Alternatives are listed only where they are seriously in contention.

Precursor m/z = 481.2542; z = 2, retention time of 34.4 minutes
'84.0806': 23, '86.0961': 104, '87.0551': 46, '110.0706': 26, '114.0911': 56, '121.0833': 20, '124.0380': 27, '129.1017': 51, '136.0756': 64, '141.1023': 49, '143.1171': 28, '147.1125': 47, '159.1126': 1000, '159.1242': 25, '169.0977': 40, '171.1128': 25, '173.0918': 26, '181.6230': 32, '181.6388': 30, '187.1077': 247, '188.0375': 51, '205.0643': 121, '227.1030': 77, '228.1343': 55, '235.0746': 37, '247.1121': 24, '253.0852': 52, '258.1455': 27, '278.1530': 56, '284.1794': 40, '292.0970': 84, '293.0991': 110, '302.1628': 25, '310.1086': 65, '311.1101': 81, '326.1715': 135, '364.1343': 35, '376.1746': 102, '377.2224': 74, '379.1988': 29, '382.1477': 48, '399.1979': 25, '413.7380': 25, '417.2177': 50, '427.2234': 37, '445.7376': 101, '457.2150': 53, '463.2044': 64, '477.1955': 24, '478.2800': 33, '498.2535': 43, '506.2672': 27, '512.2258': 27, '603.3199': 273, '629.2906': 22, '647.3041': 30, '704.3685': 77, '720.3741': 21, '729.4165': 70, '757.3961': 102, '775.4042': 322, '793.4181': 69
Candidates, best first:
  SVATPEVMK, probability 99%
Modifications: none
Chemical formula: C41H72N10O14S
Calculated mass: 960.4950 Da
Cleavages seen: 7 of 8
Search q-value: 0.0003
Residues the ladder does not order: S1-V2
Peak annotations: 147.1125 [y1] | 278.1530 [y2] | 377.2224 [y3] | 506.2672 [y4] | 603.3199 [y5] | 302.1628 [y5++] | 704.3685 [y6] | 775.4042 [y7] | 187.1077 [b2] | 258.1455 [b3] | 129.1017 [y1-H2O] | 757.3961 [y7-H2O] | 379.1988 [y7-H2O++] | 169.0977 [b2-H2O] | 159.1126 [a2] | 143.1171 [int. VA-CO] | 171.1128 [int. VA] | 173.0918 [int. AT] | 227.1030 [int. PE] | 326.1715 [int. PEV] | 457.2150 [int. PEVM] | 84.0806 [imm. K-NH3]

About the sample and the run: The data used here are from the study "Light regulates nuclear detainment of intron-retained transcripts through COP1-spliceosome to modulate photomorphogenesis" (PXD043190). In terms of species, the sample is from Arabidopsis thaliana. Conditions of this sample: genotype: DCS2 overexpression (YFP tag); treatment: immunoprecipitation bait DCS2 (YFP tag). Proteins were subjected to digestion with trypsin. Instrument used: Orbitrap Fusion. Fragmentation used: HCD.